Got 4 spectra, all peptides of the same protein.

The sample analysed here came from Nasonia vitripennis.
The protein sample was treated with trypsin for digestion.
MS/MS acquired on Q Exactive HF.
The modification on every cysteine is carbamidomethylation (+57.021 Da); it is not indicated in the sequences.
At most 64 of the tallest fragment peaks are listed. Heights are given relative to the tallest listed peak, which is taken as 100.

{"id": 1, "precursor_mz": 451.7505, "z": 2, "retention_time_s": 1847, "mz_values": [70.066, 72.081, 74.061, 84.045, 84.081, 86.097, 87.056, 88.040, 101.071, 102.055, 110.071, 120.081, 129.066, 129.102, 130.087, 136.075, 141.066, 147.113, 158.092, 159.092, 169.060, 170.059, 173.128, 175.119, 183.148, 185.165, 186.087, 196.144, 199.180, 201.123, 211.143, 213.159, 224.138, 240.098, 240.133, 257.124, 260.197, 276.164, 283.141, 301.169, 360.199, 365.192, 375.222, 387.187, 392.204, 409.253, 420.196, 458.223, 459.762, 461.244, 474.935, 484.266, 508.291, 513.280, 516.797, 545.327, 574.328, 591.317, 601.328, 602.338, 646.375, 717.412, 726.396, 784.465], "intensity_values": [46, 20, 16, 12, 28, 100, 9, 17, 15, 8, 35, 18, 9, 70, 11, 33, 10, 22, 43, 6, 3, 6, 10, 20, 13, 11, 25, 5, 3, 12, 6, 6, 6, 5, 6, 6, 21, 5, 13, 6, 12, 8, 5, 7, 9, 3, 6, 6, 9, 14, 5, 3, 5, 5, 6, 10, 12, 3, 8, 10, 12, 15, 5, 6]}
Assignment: NAATGLDIK, probability 99%
Ion assignments: 147.113: y1 +K; 260.197: y2 +I; 375.222: y3 +D; 545.327: y5 +GL; 646.375: y6 +T; 717.412: y7 +A; 186.087: b2 +NA; 257.124: b3 +A; 129.102: y1-H2O; 130.087: y1-NH3; 169.060: b2-NH3; 240.098: b3-NH3; 87.056: a1; 158.092: a2; 387.187: internal TGLD; 74.061: imm. T; 84.081: imm. K-NH3; 86.097: imm. L/I; 88.040: imm. D

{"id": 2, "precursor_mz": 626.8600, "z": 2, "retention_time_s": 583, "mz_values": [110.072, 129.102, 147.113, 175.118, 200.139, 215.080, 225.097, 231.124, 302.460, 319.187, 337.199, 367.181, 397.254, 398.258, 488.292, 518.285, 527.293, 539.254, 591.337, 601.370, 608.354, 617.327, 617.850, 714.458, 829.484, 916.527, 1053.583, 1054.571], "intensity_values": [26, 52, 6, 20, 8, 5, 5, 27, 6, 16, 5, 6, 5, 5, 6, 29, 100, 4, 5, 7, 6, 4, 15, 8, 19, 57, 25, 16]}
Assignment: AKHSDLLANKR, probability 99%
Ion assignments: 175.118: y1 +R; 488.292: y4 +ANK; 601.370: y5 +L; 714.458: y6 +L; 829.484: y7 +D; 916.527: y8 +S; 1053.583: y9 +H; 527.293: y9++; 591.337: y10++ +K; 200.139: b2 +AK; 337.199: b3 +H; 539.254: b5 +SD; 518.285: y9-H2O++; 319.187: b3-H2O; 617.850: precursor-H2O++; 225.097: internal HS; 110.072: imm. H

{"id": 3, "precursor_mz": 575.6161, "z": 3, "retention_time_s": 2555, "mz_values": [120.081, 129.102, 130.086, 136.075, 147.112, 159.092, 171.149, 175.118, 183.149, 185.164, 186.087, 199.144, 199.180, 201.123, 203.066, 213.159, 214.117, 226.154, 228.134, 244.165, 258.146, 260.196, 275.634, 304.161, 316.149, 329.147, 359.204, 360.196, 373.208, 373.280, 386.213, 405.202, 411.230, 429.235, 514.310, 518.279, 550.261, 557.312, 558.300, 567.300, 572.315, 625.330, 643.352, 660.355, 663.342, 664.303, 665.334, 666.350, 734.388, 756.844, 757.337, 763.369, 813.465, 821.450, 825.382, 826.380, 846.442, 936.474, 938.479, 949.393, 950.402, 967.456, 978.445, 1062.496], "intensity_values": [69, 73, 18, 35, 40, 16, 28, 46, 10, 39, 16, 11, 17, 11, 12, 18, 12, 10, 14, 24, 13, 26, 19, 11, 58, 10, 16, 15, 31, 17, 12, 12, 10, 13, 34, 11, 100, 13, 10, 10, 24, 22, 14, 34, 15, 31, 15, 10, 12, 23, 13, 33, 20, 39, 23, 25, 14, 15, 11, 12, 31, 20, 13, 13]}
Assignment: IVM[+15.9949]VCKEDALPYDR, probability 99%
Ion assignments: 175.118: y1 +R; 550.261: y4 +PYD; 275.634: y4++; 663.342: y5 +L; 734.388: y6 +A; 978.445: y8 +ED; 756.844: y12++; 213.159: b2 +IV; 360.196: b3 +M[+15.9949]; 1062.496: b9; 185.164: a2; 136.075: imm. Y
Apparently also in the isolation window: RTQYDVFGLEPNRK, charge 3, m/z 574.97; its peaks: 147.112: y1; 386.213: b3; 514.310: y4; 643.352: y5; 664.303: b5; 763.369: b6; 967.456: b8

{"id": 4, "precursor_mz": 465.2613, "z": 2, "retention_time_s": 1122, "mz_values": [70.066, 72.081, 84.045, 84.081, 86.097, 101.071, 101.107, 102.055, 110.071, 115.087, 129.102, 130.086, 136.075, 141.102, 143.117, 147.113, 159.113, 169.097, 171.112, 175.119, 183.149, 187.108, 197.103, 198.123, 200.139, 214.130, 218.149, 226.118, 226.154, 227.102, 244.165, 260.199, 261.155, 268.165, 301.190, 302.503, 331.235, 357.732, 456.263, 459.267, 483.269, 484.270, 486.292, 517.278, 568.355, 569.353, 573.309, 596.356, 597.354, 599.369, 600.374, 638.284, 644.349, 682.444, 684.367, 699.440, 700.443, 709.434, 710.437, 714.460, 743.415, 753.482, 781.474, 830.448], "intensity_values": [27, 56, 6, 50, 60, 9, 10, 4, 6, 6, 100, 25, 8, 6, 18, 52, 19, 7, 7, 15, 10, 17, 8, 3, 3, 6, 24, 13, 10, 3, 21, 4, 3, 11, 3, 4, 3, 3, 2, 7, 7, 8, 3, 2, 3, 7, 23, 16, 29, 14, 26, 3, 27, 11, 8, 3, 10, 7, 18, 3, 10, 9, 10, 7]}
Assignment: VSVANGQVR, probability 99%
Ion assignments: 175.119: y1 +R; 459.267: y4 +GQV; 573.309: y5 +N; 644.349: y6 +A; 743.415: y7 +V; 830.448: y8 +S; 187.108: b2 +VS; 169.097: b2-H2O; 268.165: b3-H2O; 159.113: a2; 72.081: imm. V; 84.045: imm. Q-NH3; 101.071: imm. Q

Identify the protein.
Rieske domain-containing protein (A0A7M7H9V1).

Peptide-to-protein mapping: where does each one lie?
VSVANGQVR (97-105), AKHSDLLANKR (108-118), IVMVCKEDALPYDR (158-171), NAATGLDIK (204-212).

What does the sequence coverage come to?
The covered part amounts to 43 of 587 residues (7%).